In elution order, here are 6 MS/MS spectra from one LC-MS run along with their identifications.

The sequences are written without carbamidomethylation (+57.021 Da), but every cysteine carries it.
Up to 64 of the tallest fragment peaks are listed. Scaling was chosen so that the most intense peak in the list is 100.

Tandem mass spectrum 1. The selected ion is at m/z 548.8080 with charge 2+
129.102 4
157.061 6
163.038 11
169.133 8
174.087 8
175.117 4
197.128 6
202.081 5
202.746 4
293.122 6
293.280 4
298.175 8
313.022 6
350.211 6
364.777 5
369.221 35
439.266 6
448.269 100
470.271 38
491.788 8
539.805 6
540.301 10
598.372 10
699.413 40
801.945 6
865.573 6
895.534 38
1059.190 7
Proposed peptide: NSPVTKTPPR (99%)
Marked peaks: 169.13 int(PV-CO), 174.09 a2, 175.12 y1, 197.13 int(PV), 202.08 b2, 298.18 int(PVT), 350.21 y6²⁺, 369.22 y3, 439.27 y8-H2O²⁺, 448.27 y8²⁺, 470.27 y4, 491.79 y9²⁺, 539.81 parent-H2O²⁺, 540.30 parent-NH3²⁺, 598.37 y5, 699.41 y6, 895.53 y8

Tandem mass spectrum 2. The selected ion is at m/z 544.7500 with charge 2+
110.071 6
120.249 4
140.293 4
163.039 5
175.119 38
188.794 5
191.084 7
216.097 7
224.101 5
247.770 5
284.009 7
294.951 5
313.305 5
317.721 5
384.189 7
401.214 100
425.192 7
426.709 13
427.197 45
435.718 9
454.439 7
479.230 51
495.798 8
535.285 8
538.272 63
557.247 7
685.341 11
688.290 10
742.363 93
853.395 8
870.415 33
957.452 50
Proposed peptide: MSQGFHPER (99%)
Marked peaks: 110.07 imm. H, 175.12 y1, 191.08 a2, 216.10 int(SQ), 384.19 y3-NH3, 401.21 y3, 426.71 y7-H2O²⁺, 427.20 y7-NH3²⁺, 435.72 y7²⁺, 479.23 y8²⁺, 538.27 y4, 685.34 y5, 688.29 b6, 742.36 y6, 853.40 y7-NH3, 870.42 y7, 957.45 y8

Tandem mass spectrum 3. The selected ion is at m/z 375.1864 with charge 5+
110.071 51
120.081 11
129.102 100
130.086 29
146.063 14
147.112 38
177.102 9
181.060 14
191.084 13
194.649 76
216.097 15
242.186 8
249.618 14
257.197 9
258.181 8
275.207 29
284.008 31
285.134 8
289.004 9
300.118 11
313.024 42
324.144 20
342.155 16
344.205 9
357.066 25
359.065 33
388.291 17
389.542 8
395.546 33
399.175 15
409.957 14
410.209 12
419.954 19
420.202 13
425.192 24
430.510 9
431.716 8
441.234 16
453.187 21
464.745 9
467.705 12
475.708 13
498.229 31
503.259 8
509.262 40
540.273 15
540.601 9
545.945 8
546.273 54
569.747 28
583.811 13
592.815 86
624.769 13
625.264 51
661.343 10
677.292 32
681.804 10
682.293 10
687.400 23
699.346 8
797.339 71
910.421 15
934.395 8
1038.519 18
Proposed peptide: MSQGFHPERDPSDLKK (90%)
Marked peaks: 110.07 imm. H, 120.08 imm. F, 129.10 y1-H2O, 130.09 y1-NH3, 147.11 y1, 191.08 a2, 194.65 y3²⁺, 257.20 y2-H2O, 258.18 y2-NH3, 275.21 y2, 300.12 int(DPS), 342.16 int(GFH), 344.21 y6²⁺, 388.29 y3, 395.55 y10³⁺, 441.23 y11³⁺, 498.23 int(PERD), 509.26 y13³⁺, 583.81 y10-H2O²⁺, 592.82 y10²⁺, 661.34 y11²⁺, 687.40 y6

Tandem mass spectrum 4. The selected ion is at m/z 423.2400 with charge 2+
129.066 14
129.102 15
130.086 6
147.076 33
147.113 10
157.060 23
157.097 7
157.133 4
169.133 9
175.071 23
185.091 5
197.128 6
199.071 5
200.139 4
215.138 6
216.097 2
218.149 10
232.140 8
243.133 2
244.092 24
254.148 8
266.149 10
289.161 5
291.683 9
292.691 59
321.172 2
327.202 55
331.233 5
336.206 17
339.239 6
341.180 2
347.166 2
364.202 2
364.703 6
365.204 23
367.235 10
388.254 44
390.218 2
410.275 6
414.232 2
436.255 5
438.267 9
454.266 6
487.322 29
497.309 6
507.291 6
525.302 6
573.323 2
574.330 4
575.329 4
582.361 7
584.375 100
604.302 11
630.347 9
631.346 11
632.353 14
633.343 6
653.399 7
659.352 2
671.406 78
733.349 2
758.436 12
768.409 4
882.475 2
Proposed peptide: SSSPVGLAK (99%)
Marked peaks: 129.10 y1-H2O, 130.09 y1-NH3, 147.08 a2, 147.11 y1, 157.06 b2-H2O, 157.10 int(VG), 169.13 int(PV-CO), 175.07 b2, 185.09 int(SP), 197.13 int(PV), 200.14 y2-H2O, 218.15 y2, 244.09 b3-H2O, 254.15 int(PVG), 292.69 y6²⁺, 327.20 y7-H2O²⁺, 331.23 y3, 336.21 y7²⁺, 341.18 int(SPVG), 367.24 int(PVGL), 388.25 y4, 414.23 parent-H2O²⁺, 438.27 int(PVGLA), 487.32 y5, 584.38 y6, 653.40 y7-H2O, 671.41 y7, 758.44 y8

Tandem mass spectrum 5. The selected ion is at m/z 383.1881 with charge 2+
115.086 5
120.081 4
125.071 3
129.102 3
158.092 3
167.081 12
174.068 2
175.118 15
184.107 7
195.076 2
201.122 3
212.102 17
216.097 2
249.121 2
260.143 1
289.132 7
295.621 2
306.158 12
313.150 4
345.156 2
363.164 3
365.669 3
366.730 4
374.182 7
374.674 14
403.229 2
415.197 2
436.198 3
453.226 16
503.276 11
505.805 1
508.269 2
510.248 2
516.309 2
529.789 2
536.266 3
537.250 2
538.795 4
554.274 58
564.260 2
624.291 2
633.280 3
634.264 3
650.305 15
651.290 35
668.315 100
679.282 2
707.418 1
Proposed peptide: PNTFMR (99%)
Marked peaks: 120.08 imm. F, 158.09 y1-NH3, 175.12 y1, 184.11 a2, 195.08 b2-NH3, 212.10 b2, 216.10 int(NT), 249.12 int(TF), 289.13 y2-NH3, 306.16 y2, 313.15 b3, 345.16 int(NTF-H2O), 363.16 int(NTF), 374.18 parent-H2O²⁺, 374.67 parent-NH3²⁺, 436.20 y3-NH3, 453.23 y3, 536.27 y4-H2O, 537.25 y4-NH3, 554.27 y4, 650.31 y5-H2O, 651.29 y5-NH3, 668.32 y5

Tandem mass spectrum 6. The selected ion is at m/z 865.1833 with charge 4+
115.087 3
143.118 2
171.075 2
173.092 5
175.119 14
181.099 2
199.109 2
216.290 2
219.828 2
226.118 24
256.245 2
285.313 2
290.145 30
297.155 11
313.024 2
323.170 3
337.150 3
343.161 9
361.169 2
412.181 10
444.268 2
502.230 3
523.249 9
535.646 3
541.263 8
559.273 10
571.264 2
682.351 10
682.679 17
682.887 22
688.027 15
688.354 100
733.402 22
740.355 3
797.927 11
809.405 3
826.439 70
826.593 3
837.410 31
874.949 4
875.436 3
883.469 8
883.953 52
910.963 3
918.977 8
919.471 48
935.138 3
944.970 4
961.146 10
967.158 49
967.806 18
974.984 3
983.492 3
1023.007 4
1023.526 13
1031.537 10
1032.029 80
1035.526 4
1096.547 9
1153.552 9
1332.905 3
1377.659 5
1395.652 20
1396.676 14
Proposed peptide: TASTPTPPQTGGGLEPQAN[+0.9840]GETPQVAVIVRPDDR (90%)
Marked peaks: 173.09 b2, 175.12 y1, 181.10 int(TP-H2O), 199.11 int(TP), 226.12 int(PQ), 290.15 y2, 297.16 int(PQA), 323.17 int(PPQ), 343.16 b4-H2O, 361.17 b4, 412.18 int(PQAN[+0.9840]), 502.23 y4, 541.26 b6-H2O, 559.27 b6, 682.89 y12²⁺, 688.35 y19³⁺, 733.40 y13²⁺, 740.36 y6-NH3, 797.93 y14²⁺, 826.44 y15²⁺, 874.95 y16-H2O²⁺, 875.44 y16-NH3²⁺, 883.95 y16²⁺, 910.96 y17-NH3²⁺, 919.47 y17²⁺, 967.16 y28³⁺, 974.98 y18-NH3²⁺, 983.49 y18²⁺, 1023.01 y19-H2O²⁺, 1023.53 y19-NH3²⁺, 1032.03 y19²⁺, 1096.55 b12, 1153.55 b13, 1377.66 b15-H2O, 1395.65 b15

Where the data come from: The sample originates from Homo sapiens. Digested with trypsin. Method used for fragmentation: HCD.